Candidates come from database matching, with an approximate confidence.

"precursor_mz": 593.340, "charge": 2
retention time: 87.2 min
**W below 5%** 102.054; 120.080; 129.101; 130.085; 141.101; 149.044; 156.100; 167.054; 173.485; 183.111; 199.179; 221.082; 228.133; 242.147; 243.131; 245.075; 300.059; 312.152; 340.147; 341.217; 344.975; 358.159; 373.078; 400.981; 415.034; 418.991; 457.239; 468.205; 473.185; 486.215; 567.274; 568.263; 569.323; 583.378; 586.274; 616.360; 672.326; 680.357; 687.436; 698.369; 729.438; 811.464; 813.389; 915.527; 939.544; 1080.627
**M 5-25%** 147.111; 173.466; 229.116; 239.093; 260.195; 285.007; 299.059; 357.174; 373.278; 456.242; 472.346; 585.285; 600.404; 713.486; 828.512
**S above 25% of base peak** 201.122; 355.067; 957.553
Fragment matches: 201.122 a2, 957.553 y8, 828.512 y7, 229.116 b2, 147.111 y1, 373.278 y3, 472.346 y4, 713.486 y6, 260.195 y2, 357.174 internal-DLQ, 600.404 y5, 456.242 internal-DLQV, 129.101 y1-H2O, 130.085 y1-NH3, 358.159 b3, 939.544 y8-H2O, 473.185 b4, 341.217 internal-LQV, 583.378 y5-NH3, 486.215 internal-EDLQ, 242.147 internal-LQ, 568.263 b5-H2O, 102.054 imm E, 340.147 b3-H2O, 245.075 internal-ED, 228.133 internal-QV, 243.131 internal-LE, 813.389 b7
Best candidate: DLEDLQVLIK
How sure: confident
Other contenders: none in contention
Modifications: none | Monoisotopic mass: 1184.6653 Da | Bonds covered: 8 of 9 | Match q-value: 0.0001 | Neutral mass: 1184.665 Da

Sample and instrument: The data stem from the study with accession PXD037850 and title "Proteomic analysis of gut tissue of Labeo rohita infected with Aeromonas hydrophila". The origin of the sample is Labeo rohita. Conditions of this sample: material: intestine tissue; treatment: vehicle (PBS injection); time: 48 hours post infection. enzyme=trypsin. These are HCD spectra acquired on Orbitrap Fusion.